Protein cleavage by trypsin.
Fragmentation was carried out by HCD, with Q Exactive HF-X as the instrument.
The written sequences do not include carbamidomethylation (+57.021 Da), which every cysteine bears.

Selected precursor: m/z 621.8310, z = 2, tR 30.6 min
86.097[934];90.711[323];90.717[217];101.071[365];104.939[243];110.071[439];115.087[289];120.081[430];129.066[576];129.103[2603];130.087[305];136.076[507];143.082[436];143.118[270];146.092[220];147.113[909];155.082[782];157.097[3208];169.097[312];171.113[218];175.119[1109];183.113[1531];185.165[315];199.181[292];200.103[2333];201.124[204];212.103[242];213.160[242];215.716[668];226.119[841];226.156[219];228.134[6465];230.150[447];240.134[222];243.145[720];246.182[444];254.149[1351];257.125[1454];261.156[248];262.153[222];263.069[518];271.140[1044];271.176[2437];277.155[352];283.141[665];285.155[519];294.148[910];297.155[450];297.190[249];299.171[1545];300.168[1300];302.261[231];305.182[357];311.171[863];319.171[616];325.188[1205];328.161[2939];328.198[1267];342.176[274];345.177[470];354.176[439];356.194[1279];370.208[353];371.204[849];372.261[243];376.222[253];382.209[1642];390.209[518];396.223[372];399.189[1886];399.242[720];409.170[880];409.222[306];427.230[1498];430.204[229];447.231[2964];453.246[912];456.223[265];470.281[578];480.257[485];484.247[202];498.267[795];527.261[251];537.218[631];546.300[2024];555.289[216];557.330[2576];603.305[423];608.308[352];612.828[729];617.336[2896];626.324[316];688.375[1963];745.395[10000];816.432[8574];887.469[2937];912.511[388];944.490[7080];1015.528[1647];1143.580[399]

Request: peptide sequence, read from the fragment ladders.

Precursor: m/z 621.8310; charge: 2+; neutral mass: 1241.647 Da.

Reading from the C-terminal end, the y series starts at water plus a proton (19.018):
y1 175.119: +156.101 = R
y2 262.153: +87.034 = S
y3 319.171: +57.018 = G
y4 390.209: +71.038 = A
y5 447.231: +57.022 = G
y6 546.300: +99.069 = V
y7 617.336: +71.036 = A
y8 688.375: +71.039 = A
y9 745.395: +57.020 = G
y10 816.432: +71.037 = A
y11 887.469: +71.037 = A
y12 944.490: +57.021 = G
y13 1015.528: +71.038 = A
y ion 1143.580: +128.052 = possibly Q, or A + G
Final y -> MH+: 99.07 = V

From a start of one proton (1.007), the b ions read from the N-terminal end:
b ion 157.097: +156.090 = possibly R, or G + V
b ion 228.134: +71.037 = A
b ion 299.171: +71.037 = A
b ion 356.194: +57.023 = G
b ion 427.230: +71.036 = A
b ion 498.267: +71.037 = A
b ion 555.289: +57.022 = G
b ion 626.324: +71.035 = A

Across the two ladders, b 157.097 to the complement of y 1143.580: 57.01 = G

The sequence assigned to this spectrum is VGAAGAAGAAVGAGSR, and its computed mass is 1241.648 Da.

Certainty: 99%
Fragment ions:
* 101.071 = internal-GA-CO
* 115.087 = internal-AA-CO
* 129.066 = internal-GA
* 129.103 = a2+
* 143.082 = internal-AA
* 143.118 = internal-AV-CO
* 157.097 = b2+
* 171.113 = internal-AV
* 175.119 = y1+
* 200.103 = internal-GAA
* 228.134 = b3+
* 257.125 = internal-GAAG
* 262.153 = y2+
* 271.140 = internal-AAGA
* 271.176 = a4+
* 285.155 = internal-VGAG
* 299.171 = b4+
* 319.171 = y3+
* 328.198 = a5+
* 356.194 = b5+
* 390.209 = y4+
* 409.222 = b6-H2O+
* 427.230 = b6+
* 430.204 = y5-NH3+
* 447.231 = y5+
* 480.257 = b7-H2O+
* 498.267 = b7+
* 546.300 = y6+
* 555.289 = b8+
* 612.828 = p-H2O++
* 617.336 = y7+
* 626.324 = b9+
* 688.375 = y8+
* 745.395 = y9+
* 816.432 = y10+
* 887.469 = y11+
* 944.490 = y12+
* 1015.528 = y13+
* 1143.580 = y15+